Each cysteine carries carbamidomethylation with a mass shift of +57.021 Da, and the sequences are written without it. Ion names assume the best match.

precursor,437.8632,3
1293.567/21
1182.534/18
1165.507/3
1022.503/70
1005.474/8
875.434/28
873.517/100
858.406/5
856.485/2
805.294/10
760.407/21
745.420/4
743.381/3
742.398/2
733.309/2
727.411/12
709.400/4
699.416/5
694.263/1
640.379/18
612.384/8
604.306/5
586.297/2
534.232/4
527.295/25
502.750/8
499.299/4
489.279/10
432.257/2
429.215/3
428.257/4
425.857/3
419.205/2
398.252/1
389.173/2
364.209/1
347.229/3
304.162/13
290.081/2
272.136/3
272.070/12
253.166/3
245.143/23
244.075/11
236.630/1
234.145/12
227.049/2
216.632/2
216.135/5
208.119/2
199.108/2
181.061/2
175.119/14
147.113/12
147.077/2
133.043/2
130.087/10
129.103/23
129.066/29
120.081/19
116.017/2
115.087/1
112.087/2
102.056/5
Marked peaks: a1 at 102.056, R-NH3 immonium at 112.087, F immonium at 120.081, C(cam) immonium at 133.043, y1 at 175.119, y3-NH3++ at 208.119, y3++ at 216.632, y4-NH3++ at 236.630, y4++ at 245.143, b2-H2O at 272.070, int DR at 272.136, b2 at 290.081, y2 at 304.162, int FDR at 419.205, y7-H2O++ at 429.215, y3 at 432.257, y4 at 489.279, y8-H2O++ at 502.750, int FDRD at 534.232, y5-H2O at 586.297, y5 at 604.306, y6-H2O at 742.398, y6-NH3 at 743.381, y6 at 760.407, b6-H2O at 805.294, y7-NH3 at 858.406, y7 at 875.434, y8-NH3 at 1005.474, y8 at 1022.503, y9-NH3 at 1165.507, y9 at 1182.534
Candidates:
#1 ECFDRDGKER	high, 99%
PTMs: only the fixed ones
Chemical formula: C52H82N18O20S
Calculated monoisotopic mass: 1310.5673 Da
Intensity explained: 47%
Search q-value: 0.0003
Organism: Mus musculus
Residues whose order the peaks leave open: none

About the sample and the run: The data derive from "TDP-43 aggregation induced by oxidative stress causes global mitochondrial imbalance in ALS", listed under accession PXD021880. Material from Mus musculus was analysed. Digest: trypsin. The instrument in this experiment was Q Exactive HF. Processing: isotope clusters collapsed and converted to charge 1; other peaks left as measured.